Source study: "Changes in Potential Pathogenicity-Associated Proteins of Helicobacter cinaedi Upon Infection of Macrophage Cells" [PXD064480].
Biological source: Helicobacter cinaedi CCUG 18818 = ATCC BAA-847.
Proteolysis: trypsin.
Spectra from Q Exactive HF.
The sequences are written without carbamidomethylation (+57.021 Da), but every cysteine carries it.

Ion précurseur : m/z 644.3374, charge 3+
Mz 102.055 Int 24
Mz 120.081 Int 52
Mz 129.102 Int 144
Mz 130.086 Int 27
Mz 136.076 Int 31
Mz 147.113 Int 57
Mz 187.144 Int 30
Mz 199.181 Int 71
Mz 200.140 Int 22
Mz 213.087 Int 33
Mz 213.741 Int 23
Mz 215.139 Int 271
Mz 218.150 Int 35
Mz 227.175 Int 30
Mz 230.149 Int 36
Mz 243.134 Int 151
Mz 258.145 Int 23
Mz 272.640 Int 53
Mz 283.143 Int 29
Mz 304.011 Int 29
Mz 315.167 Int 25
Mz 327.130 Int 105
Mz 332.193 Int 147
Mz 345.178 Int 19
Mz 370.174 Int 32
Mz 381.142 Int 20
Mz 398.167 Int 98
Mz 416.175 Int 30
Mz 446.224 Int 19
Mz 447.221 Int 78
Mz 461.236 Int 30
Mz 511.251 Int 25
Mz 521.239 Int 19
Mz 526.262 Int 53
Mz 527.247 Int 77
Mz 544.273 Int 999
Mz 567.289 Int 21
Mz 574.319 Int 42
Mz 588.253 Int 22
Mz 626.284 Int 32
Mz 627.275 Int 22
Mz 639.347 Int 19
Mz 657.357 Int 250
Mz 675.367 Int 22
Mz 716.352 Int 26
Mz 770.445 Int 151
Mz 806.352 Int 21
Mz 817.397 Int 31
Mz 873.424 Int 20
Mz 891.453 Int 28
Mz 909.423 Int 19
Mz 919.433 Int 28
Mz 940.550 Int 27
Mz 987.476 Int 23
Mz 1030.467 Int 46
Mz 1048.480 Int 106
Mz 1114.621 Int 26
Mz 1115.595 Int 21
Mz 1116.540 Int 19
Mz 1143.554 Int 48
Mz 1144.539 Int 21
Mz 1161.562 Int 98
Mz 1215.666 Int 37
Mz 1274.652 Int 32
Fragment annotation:
* 147.113 = y1
* 218.150 = y2
* 332.193 = y3
* 447.221 = y4
* 544.273 = y5
* 272.640 = y5++
* 657.357 = y6
* 770.445 = y7
* 940.550 = y9
* 1114.621 = y11
* 1215.666 = y12
* 243.134 = b2
* 588.253 = b5
* 716.352 = b6
* 817.397 = b7
* 1048.480 = b10
* 1161.562 = b11
* 1274.652 = b12
* 129.102 = y1-H2O
* 130.086 = y1-NH3
* 200.140 = y2-H2O
* 315.167 = y3-NH3
* 526.262 = y5-H2O
* 527.247 = y5-NH3
* 639.347 = y6-H2O
* 1030.467 = b10-H2O
* 1143.554 = b11-H2O
* 1144.539 = b11-NH3
* 215.139 = a2
* 199.181 = internal II-CO
* 213.087 = internal PD
* 227.175 = internal II
* 230.149 = internal TK
* 258.145 = internal SGI
* 327.130 = internal PDN
* 345.178 = internal DTK
* 398.167 = internal PDNA
* 446.224 = internal DTKT
* 102.055 = immonium E
Proposed peptide: LEEDTKTSSGIIIPDNAK (99%)
Modifications: none; Calculated mass: 1929.9895 Da; Mass error: +0.4 ppm; Intensity explained: 84%; Protein's organism: Helicobacter cinaedi; Order not shown by the fragments: L1-E2, E3-T5